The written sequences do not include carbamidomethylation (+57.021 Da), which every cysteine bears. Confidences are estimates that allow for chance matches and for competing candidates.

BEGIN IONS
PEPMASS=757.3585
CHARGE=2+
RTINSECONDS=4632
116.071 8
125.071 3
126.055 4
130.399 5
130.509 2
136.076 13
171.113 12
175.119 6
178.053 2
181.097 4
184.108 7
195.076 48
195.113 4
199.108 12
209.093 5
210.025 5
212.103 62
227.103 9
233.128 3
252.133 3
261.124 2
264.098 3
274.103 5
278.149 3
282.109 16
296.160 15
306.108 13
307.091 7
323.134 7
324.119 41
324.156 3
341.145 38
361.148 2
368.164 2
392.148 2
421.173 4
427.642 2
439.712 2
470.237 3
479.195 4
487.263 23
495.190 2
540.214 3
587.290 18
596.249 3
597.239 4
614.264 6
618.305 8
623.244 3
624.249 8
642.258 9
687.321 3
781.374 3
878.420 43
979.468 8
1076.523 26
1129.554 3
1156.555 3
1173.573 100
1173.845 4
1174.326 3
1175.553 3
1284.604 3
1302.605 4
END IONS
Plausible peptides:
1) NPEPPTPYMPSQR | 0.99
Precursor mass error: -0.4 ppm
Bonds covered: 9 of 12
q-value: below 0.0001
Species: Leishmania tarentolae
Precursor neutral mass: 1512.702 Da
Order taken from the database: N1-P2, P10-Q12
Marked peaks:
175.119  y1
487.263  y4
618.305  y5
781.374  y6
878.420  y7
439.712  y7++
979.468  y8
1076.523  y9
1173.573  y10
587.290  y10++
1302.605  y11
212.103  b2
341.145  b3
470.237  y4-NH3
1156.555  y10-NH3
1284.604  y11-H2O
195.076  b2-NH3
323.134  b3-H2O
324.119  b3-NH3
421.173  b4-NH3
184.108  a2
171.113  int PT-CO
181.097  int PT-H2O
195.113  int PP
199.108  int PT
209.093  int PE-H2O
227.103  int PE
233.128  int PY-CO
261.124  int PY
278.149  int PPT-H2O
296.160  int PPT
324.156  int PEP
479.195  int YMPS
687.321  int PPTPYM
136.076  imm(Y)

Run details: Organisms in this study: Leishmania tarentolae and Trypanosoma cruzi cruzi. Digest: trypsin. The instrument was Q Exactive, and the fragmentation method was HCD.